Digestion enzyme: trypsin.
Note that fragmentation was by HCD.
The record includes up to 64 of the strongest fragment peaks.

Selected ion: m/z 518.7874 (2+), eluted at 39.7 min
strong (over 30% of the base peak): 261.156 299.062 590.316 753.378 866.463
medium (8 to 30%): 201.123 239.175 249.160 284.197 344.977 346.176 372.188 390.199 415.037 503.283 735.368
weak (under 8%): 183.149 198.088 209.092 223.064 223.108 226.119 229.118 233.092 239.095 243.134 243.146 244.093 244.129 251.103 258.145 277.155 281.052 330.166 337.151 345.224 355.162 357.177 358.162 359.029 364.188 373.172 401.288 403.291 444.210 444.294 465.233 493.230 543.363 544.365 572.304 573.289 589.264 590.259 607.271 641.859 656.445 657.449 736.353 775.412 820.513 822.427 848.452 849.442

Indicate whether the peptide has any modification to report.
Modifications to report: none.

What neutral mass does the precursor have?
Evaluating 2 × (m/z − 1.00728) gives 1035.560 Da.

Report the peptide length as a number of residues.
Residues: 9.

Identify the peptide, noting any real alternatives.
- GLLYSLENK, very high

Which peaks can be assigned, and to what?
201.123 SL internal, 223.108 YS-CO internal, 233.092 YS-H2O internal, 243.134 LE internal, 243.146 y2-H2O, 244.093 EN internal, 244.129 y2-NH3, 249.160 LY-CO internal, 251.103 YS internal, 261.156 y2, 277.155 LY internal, 284.197 b3, 330.166 SLE internal, 346.176 LYS-H2O internal, 357.177 LEN internal, 364.188 LYS internal, 372.188 y3-H2O, 373.172 y3-NH3, 390.199 y3, 444.210 SLEN internal, 493.230 YSLE internal, 503.283 y4, 572.304 y5-H2O, 573.289 y5-NH3, 590.316 y5, 735.368 y6-H2O, 736.353 y6-NH3, 753.378 y6, 848.452 y7-H2O, 849.442 y7-NH3, 866.463 y7
Likely also present: GSAYIVVGLR, 2+, precursor 517.80. Ions: 345.224 y3, 444.294 y4, 543.363 y5, 656.445 y6